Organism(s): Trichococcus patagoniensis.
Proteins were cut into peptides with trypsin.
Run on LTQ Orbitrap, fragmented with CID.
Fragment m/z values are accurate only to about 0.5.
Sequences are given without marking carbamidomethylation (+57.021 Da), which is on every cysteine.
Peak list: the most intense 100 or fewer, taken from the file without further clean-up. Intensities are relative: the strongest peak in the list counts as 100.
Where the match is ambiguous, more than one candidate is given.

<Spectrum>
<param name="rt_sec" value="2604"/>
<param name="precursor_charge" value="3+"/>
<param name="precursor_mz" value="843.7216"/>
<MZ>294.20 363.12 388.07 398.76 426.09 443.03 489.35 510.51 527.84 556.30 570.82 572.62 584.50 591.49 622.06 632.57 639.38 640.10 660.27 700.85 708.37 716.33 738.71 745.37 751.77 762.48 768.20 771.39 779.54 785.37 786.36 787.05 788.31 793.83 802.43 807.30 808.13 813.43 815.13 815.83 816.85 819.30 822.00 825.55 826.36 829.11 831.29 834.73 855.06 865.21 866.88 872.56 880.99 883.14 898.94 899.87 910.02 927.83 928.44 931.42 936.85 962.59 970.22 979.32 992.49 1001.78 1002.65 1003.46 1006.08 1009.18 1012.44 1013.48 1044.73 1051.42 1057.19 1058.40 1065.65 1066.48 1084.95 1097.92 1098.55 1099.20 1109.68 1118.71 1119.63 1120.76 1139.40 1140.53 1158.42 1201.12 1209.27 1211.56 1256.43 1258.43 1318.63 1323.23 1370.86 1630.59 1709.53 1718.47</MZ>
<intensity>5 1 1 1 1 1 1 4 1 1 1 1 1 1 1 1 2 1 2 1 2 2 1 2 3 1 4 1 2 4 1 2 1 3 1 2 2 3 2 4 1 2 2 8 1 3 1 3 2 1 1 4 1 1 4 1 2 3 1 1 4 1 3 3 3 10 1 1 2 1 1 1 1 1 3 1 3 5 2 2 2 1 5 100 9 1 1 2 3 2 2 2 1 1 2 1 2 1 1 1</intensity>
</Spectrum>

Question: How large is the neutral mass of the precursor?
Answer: Applying (m/z − 1.00728) × 3 yields 2528.143 Da.

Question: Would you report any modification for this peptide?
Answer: Affirmative: cyclisation to pyroglutamate on the N-terminus.

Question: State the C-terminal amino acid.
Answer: The residue is lysine (K).

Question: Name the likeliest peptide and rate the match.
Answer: (pyro)-QDATEEEIKALCEEAKEYDFK
ID confidence: near certain
Lower-ranked matches: none found

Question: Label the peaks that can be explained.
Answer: y12(2+) 751.77, b14(2+) 815.13, y13(2+) 815.83, y6 829.11, b8 898.94, b8 M+1 899.87, y15-H2O(2+) 927.83, y15(2+) 936.85, b17-H2O(2+) 970.22, b17(2+) 979.32, y16(2+) 1001.78, y17(2+) 1065.65, b19(2+) 1118.71, y9 1158.42, y20(2+) 1209.27

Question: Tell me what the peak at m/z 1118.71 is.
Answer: The annotation at m/z 1118.71 is b19(2+), which stands for the first 19 residues (QDATEEEIKALCEEAKEYD), charge 2+.

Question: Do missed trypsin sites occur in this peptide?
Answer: 2 (after K9 and K16).

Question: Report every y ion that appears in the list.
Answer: y6, y9, y12, y13, y15, y16, y17 and y20.